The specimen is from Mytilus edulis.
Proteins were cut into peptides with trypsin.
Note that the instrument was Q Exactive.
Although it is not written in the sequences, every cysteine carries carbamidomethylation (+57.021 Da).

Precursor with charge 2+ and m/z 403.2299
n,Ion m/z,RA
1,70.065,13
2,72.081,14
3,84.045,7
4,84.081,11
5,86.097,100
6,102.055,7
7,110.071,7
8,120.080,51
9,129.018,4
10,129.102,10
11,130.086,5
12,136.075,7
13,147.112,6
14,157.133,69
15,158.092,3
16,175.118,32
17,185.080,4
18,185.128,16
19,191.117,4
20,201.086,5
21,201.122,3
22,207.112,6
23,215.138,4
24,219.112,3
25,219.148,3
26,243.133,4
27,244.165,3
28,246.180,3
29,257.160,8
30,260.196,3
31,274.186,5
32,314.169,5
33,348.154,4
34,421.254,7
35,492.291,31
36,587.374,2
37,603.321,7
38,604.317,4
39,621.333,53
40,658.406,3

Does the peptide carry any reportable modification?
No, nothing to report.

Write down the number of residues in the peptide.
Residue count: 7.

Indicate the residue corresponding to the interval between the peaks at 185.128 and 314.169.
Here the gap is 129.041, a match for glutamate (E) with its residue mass of 129.043.

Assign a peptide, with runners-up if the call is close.
ALEAFVR
ID confidence: confident
Next best: none close

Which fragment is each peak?
immonium V 72.081
immonium E-H2O 84.045
immonium L/I 86.097
immonium E 102.055
immonium F 120.080
a2 157.133
y1-NH3 158.092
y1 175.118
b2 185.128
int. AF-CO 191.117
int. EA 201.086
int. LE-CO 215.138
int. AF 219.112
int. LE 243.133
y2-NH3 257.160
y2 274.186
b3 314.169
int. EAF 348.154
y3 421.254
y4 492.291
y5-H2O 603.321
y5 621.333

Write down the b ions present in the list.
b2 and b3.

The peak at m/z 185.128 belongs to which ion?
m/z 185.128 is labelled b2, which refers to the first 2 residues (AL), charge 1+.